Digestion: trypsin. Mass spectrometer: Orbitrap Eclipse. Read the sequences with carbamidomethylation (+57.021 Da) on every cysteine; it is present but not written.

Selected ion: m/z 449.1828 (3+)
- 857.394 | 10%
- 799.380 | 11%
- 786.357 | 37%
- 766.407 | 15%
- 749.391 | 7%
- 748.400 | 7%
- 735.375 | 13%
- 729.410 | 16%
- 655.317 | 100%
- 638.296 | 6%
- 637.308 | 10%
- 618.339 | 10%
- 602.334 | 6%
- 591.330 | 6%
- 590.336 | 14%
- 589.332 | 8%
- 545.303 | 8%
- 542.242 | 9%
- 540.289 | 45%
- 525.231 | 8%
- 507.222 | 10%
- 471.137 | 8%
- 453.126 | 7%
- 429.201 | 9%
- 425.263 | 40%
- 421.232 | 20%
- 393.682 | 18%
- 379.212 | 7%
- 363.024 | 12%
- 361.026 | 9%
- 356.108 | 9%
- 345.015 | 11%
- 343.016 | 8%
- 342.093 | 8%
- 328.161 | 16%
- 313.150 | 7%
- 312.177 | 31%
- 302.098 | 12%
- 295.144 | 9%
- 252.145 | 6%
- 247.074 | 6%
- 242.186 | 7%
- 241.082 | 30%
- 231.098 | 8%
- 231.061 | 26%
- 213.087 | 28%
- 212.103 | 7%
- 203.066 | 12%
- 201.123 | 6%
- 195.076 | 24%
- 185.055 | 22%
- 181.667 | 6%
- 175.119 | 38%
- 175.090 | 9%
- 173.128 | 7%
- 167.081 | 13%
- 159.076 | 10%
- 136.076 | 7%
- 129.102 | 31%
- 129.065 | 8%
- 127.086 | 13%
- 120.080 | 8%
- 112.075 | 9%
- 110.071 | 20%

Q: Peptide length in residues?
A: Residue count: 11.

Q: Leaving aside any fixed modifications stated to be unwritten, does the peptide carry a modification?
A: No modifications to list.

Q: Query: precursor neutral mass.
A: 1344.527 Da, from (m/z − 1.00728) × 3.

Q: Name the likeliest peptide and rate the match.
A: EEDDAMDDLHR, 99%

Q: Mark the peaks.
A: {"175.119": "y1 +R", "312.177": "y2 +H", "425.263": "y3 +L", "540.289": "y4 +D", "655.317": "y5 +D", "328.161": "y5^2", "786.357": "y6 +M", "393.682": "y6^2", "857.394": "y7 +A", "429.201": "y7^2", "637.308": "y5-18", "638.296": "y5-17", "241.082": "b2-18", "356.108": "b3-18", "471.137": "b4-18", "231.098": "a2", "203.066": "internal DD-28", "231.061": "internal DD", "247.074": "internal MD", "302.098": "internal DDA", "110.071": "immonium H"}

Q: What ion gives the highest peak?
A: The ion observed at m/z 655.317 is y5. It represents the last 5 residues (DDLHR), charge 1+.

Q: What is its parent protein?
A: Phosphate-specific transport system accessory protein PhoU homolog 2 (phoU2, P9WI95), residues 152 to 162.